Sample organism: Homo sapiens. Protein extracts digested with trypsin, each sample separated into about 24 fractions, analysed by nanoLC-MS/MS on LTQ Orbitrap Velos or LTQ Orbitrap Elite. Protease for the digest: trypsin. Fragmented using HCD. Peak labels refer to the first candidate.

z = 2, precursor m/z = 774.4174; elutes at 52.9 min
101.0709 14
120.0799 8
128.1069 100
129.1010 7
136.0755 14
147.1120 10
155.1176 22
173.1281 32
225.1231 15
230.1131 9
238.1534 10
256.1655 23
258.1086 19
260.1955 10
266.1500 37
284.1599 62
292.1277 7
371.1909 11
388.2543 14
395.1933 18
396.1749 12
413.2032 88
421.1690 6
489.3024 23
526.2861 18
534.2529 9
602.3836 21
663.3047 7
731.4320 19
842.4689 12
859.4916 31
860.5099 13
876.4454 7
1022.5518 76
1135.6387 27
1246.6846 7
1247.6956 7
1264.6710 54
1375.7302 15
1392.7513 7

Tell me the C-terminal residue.
Lysine, K.

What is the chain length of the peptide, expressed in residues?
12 residues long.

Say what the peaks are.
101.07: Imm-Q
128.11: a1
129.10: y1-H2O
136.08: Imm-Y
147.11: y1
230.11: int. TQ
256.17: a2
258.11: int. QE
260.20: y2
266.15: b2-H2O
284.16: b2
292.13: int. YQ
371.19: int. QEI
388.25: y3
395.19: b3-H2O
396.17: b3-NH3
413.20: b3
421.17: int. YQE
489.30: y4
526.29: b4
534.25: int. QEIY
602.38: y5
731.43: y6
842.47: y7-NH3
859.49: y7
1022.55: y8
1135.64: y9
1246.68: y10-H2O
1247.70: y10-H2O 13C
1264.67: y10
1375.73: y11-NH3
1392.75: y11

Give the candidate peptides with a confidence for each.
(+42.01)-LQEIYQELTQLK, probability 0.99

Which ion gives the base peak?
At m/z 128.1069: a1, corresponding to the first residue (L), charge 1+, minus CO.

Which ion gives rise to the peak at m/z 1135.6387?
m/z 1135.6387 is labelled y9, which refers to the last 9 residues (IYQELTQLK), charge 1+.